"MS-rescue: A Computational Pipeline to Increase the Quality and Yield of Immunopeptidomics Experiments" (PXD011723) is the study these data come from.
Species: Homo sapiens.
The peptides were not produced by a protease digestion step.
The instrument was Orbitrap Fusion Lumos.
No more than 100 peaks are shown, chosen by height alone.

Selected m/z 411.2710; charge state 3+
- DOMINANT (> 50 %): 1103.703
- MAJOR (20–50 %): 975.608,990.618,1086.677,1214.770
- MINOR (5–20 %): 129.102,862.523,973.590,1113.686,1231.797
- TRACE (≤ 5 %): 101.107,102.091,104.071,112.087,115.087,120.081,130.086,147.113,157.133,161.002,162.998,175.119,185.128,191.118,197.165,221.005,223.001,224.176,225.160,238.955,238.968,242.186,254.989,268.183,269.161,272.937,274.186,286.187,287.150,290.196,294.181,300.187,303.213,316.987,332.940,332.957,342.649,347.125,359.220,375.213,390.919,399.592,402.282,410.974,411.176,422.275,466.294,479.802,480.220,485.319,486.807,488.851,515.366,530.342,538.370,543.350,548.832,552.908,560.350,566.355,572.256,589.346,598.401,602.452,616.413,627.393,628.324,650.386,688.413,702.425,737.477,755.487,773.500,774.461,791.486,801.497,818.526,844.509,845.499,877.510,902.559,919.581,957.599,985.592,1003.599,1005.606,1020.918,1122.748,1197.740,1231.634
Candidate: KLAFRTLVRK
Confidence: 99%
Elemental formula: C57H102N18O12; Monoisotopic mass: 1230.7925 Da; Error: -1.0 ppm; Explained intensity: 59%; Bond coverage: 8 of 9; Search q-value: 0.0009; Observed mass: 1230.791 Da; Order taken from the database: F4-R5
Labelled peaks: [(1103.70, "y(9)+"), (990.62, "y(8)+"), (1086.68, "y(9)-NH3+"), (129.10, "y(1)-H2O+"), (973.59, "y(8)-NH3+"), (1231.80, "precursor+"), (919.58, "y(7)+"), (902.56, "y(7)-NH3+"), (616.41, "y(5)+"), (543.35, "b(9)++"), (120.08, "imm(F)"), (147.11, "y(1)+"), (402.28, "y(3)+"), (486.81, "y(8)-H2O++"), (225.16, "b(2)-NH3+"), (755.49, "y(6)-NH3+"), (157.13, "internal-LA-CO"), (130.09, "y(1)-NH3+"), (303.21, "y(2)+"), (224.18, "b(2)-H2O+"), (515.37, "y(4)+"), (242.19, "b(2)+"), (286.19, "y(2)-NH3+"), (598.40, "y(5)-H2O+"), (185.13, "internal-LA"), (101.11, "a(1)+"), (112.09, "imm(R-NH3)"), (359.22, "b(6)++"), (375.21, "internal-AFR"), (300.19, "b(5)-NH3++")]